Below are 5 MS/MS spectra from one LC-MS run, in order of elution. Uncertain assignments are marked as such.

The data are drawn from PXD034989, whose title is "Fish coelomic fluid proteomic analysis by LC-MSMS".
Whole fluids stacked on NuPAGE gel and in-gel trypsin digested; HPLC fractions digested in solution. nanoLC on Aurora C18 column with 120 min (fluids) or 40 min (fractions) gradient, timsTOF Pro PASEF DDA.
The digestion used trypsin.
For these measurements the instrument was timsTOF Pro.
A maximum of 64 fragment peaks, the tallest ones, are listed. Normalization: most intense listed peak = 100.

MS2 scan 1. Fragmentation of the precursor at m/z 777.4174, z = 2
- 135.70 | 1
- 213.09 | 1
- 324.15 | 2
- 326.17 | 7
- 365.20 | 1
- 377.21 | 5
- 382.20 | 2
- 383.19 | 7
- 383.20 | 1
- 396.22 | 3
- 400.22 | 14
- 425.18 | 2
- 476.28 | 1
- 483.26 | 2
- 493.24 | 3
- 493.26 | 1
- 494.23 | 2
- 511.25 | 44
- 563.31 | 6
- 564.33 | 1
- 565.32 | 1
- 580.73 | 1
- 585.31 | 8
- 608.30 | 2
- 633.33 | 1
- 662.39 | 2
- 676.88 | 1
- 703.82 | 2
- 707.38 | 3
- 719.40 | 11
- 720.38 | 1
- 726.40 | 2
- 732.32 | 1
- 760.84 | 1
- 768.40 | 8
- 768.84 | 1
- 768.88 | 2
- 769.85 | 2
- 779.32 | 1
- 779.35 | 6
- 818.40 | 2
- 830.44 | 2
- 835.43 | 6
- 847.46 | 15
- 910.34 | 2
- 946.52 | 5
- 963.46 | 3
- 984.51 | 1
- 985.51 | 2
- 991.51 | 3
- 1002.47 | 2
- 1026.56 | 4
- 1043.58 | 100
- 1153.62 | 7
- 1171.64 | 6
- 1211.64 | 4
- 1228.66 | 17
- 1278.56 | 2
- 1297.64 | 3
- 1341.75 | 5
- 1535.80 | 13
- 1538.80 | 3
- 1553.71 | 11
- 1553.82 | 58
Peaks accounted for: 377.21 (y3 +TTR); 476.28 (y4 +V); 563.31 (y5 +S); 662.39 (y6 +V); 719.40 (y7 +G); 847.46 (y8 +Q); 946.52 (y9 +V); 1043.58 (y10 +P); 1171.64 (y11 +Q); 1228.66 (y12 +G); 1341.75 (y13 +L); 213.09 (b2 +DP); 326.17 (b3 +L); 383.19 (b4 +G); 511.25 (b5 +Q); 608.30 (b6 +P); 707.38 (b7 +V); 835.43 (b8 +Q); 991.51 (b10 +GV); 830.44 (y8-NH3); 1026.56 (y10-NH3); 1153.62 (y11-H2O); 1211.64 (y12-NH3); 493.24 (b5-H2O); 494.23 (b5-NH3); 818.40 (b8-NH3); 483.26 (a5); 768.40 (precursor-H2O 2+); 1553.82 (precursor); 382.20 (int(GQPV)); 396.22 (int(PLGQ))
Likeliest peptide: DPLGQPVQGVSVTTR
Est. probability: 0.99
Modified residues: none
Molecular formula: C66H112N20O23
Calculated mass: 1552.8209 Da
Intensity explained: 78%

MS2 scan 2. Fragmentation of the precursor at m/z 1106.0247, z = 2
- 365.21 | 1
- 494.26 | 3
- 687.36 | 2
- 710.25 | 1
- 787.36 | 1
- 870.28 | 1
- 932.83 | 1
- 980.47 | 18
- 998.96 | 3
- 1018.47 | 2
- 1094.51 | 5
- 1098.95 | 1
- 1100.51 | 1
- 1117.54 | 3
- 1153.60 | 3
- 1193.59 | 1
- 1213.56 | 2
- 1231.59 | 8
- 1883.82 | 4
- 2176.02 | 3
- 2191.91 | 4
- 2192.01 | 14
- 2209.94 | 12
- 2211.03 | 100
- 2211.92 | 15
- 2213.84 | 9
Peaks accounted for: 365.21 (y3 +AFK); 494.26 (y4 +E); 980.47 (y8); 1094.51 (y9 +N); 1193.59 (y10 +V); 1883.82 (y17); 998.96 (y18 2+ +L); 687.36 (b7); 1018.47 (b10 +SDE); 1117.54 (b11 +V); 1231.59 (b12 +N); 1100.51 (b11-NH3); 1213.56 (b12-H2O); 2211.03 (precursor)
Likeliest peptide: LTLASSNSDEVNPPEYEAFK
Est. probability: 0.90
Modified residues: none
Molecular formula: C97H147N23O36
Calculated mass: 2210.0379 Da
Intensity explained: 70%

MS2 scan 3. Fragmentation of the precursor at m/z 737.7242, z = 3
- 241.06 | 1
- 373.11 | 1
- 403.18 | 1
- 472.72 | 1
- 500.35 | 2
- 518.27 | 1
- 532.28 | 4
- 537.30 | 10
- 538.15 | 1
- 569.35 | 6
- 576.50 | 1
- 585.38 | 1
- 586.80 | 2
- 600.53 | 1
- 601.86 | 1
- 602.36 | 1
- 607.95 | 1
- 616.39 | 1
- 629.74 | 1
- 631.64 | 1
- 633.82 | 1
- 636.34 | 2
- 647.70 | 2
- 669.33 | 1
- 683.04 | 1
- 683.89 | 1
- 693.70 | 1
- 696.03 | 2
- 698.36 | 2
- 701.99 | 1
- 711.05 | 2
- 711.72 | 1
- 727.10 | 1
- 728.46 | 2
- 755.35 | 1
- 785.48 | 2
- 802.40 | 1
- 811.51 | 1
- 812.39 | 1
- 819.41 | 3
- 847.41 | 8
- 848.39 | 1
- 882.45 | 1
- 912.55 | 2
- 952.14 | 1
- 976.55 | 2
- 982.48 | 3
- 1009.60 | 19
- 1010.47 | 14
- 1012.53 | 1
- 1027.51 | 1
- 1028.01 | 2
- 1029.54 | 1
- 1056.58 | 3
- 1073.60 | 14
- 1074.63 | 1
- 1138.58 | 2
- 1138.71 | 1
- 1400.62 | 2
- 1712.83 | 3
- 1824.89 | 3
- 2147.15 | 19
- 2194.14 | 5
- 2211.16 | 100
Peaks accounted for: 500.35 (y4); 728.46 (y6 +LD); 976.55 (y8 +TM[Oxidation]); 1073.60 (y9 +P); 537.30 (y9 2+); 532.28 (b4); 847.41 (b7 +PSM); 1010.47 (b8 +Y); 1138.58 (b9 +K); 1824.89 (b15); 912.55 (y8-CH4SO); 1009.60 (y9-CH4SO); 1056.58 (y9-NH3); 698.36 (b6-H2O); 819.41 (a7); 982.48 (a8); 2211.16 (precursor)
Likeliest peptide: RFDLPSMYKPTM[Oxidation]LDLVLR
Est. probability: 0.90
Modified residues: oxidation on M12
Molecular formula: C100H163N25O27S2
Calculated mass: 2210.1592 Da
Intensity explained: 68%

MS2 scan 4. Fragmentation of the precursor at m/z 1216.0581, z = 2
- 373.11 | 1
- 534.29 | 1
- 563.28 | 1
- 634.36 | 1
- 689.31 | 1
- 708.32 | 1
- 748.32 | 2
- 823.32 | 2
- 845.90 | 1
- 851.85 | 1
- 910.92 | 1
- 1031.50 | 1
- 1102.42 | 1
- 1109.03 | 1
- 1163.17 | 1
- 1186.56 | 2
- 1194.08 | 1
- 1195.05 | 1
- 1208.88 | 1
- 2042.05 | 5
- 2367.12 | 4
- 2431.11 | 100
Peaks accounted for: 708.32 (b6); 910.92 (y16-NH3 2+); 1031.50 (b9-H2O); 2431.11 (precursor)
Likeliest peptide: TDYTLNDILEGMGITDM[Oxidation]FTHK
Est. probability: 0.35
Other contenders: TDYTLNDILEGM[Oxidation]GITDMFTHK (0.20)
Positional isomers that this scan does not fully resolve.

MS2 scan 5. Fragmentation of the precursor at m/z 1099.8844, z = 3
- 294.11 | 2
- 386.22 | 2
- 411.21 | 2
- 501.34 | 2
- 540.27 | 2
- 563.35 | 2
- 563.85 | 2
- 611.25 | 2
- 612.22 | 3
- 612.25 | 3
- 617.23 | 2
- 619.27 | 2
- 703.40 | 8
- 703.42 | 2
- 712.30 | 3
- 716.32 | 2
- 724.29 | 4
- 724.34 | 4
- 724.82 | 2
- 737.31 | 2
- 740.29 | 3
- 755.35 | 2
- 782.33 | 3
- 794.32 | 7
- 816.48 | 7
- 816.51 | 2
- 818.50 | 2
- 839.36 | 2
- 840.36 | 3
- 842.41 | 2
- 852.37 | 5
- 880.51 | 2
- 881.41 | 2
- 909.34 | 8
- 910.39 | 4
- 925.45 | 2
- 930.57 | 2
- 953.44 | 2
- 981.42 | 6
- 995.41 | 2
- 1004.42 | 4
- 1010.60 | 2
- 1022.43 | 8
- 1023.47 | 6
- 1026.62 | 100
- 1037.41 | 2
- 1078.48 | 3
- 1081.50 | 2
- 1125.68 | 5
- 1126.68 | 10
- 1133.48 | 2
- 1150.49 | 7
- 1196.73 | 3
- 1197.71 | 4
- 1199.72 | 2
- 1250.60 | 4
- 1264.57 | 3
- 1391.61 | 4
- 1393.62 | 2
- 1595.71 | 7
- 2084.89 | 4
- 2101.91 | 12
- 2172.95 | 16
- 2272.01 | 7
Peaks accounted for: 501.34 (y4); 703.40 (y6 +SD); 816.48 (y7 +L); 1026.62 (y9 +PL); 1125.68 (y10 +V); 563.35 (y10 2+); 1196.73 (y11 +A); 794.32 (b7); 909.34 (b8 +D); 1022.43 (b9 +L); 1150.49 (b10 +Q); 1391.61 (b12 +LQ); 1595.71 (b14 +GF); 2101.91 (b18); 2172.95 (b19 +A); 2272.01 (b20 +V); 1004.42 (b9-H2O); 1133.48 (b10-NH3); 2084.89 (b18-NH3)
Likeliest peptide: IYEDSDADLQLQGFYDEVAVPLLSDIQLK
Est. probability: 0.90
Modified residues: none
Molecular formula: C149H229N33O51
Calculated mass: 3296.6340 Da
Intensity explained: 63%